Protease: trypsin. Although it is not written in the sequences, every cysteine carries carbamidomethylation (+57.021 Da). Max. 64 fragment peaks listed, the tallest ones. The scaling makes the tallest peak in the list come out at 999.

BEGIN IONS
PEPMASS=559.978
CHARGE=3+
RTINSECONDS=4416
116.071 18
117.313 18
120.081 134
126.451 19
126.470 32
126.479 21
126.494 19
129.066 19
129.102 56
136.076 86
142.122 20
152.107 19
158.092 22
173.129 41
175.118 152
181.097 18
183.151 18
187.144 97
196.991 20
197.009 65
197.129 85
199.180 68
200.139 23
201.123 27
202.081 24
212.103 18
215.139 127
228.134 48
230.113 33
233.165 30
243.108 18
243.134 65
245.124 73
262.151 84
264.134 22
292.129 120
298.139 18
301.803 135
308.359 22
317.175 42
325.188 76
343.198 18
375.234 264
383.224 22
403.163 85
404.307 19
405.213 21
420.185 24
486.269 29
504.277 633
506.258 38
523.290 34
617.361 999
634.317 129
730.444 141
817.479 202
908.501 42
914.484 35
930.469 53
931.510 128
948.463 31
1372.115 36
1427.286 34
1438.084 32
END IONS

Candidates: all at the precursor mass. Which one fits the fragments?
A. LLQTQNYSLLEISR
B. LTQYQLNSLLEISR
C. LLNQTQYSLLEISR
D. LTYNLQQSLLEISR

Final answer: B, LTQYQLNSLLEISR.

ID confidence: near certain
Peak labels: 175.12 y1+, 262.15 y2+, 375.23 y3+, 504.28 y4+, 617.36 y5+, 730.44 y6+, 817.48 y7+, 931.51 y8+, 215.14 b2+, 343.20 b3+, 506.26 b4+, 634.32 b5+, 948.46 b8+, 158.09 y1-NH3+, 245.12 y2-NH3+, 486.27 y4-H2O+, 914.48 y8-NH3+, 197.13 b2-H2O+, 325.19 b3-H2O+, 930.47 b8-H2O+, 187.14 a2+, 173.13 int. SL-CO, 200.14 int. LN-CO, 201.12 int. SL, 202.08 int. NS, 212.10 int. TQ-H2O, 228.13 int. LN, 230.11 int. TQ, 243.13 int. LE, 264.13 int. QY-CO, 292.13 int. QY, 405.21 int. YQL, 420.19 int. QYQ, 136.08 imm Y